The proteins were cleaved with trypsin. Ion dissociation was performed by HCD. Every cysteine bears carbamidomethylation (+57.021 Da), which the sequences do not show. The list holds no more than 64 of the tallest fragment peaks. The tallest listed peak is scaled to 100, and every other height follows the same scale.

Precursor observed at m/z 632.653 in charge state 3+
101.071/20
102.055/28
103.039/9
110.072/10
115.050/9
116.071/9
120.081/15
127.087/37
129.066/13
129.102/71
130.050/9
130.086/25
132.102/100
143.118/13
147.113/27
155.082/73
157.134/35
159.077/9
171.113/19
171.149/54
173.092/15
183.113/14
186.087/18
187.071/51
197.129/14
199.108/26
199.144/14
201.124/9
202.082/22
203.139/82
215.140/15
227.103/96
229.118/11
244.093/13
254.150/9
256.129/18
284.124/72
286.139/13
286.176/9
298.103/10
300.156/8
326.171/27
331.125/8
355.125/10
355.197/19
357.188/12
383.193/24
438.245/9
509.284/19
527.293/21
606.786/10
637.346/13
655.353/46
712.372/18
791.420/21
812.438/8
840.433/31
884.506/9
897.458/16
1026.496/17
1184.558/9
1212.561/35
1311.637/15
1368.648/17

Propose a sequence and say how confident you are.
EARVAQGQGEGEVGPEVAL (confident, 99%)

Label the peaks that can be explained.
132.102 y1
203.139 y2
284.124 GPE internal
655.353 b6
1212.561 b12
840.433 b8
102.055 a1
326.171 PEV internal
383.193 EVGP internal
527.293 b5
101.071 Q immonium
509.284 b5-H2O
712.372 b7
1368.648 b14
1026.496 b10
897.458 b9
1311.637 b13
173.092 a2
244.093 GEG internal
637.346 b6-H2O
286.139 GEV internal
357.188 b3
606.786 b12++
438.245 b4-H2O
1184.558 a12
254.150 VGP internal
812.438 a8
300.156 EVA internal

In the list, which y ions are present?
y1 and y2.

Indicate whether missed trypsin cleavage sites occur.
1 missed: after R3.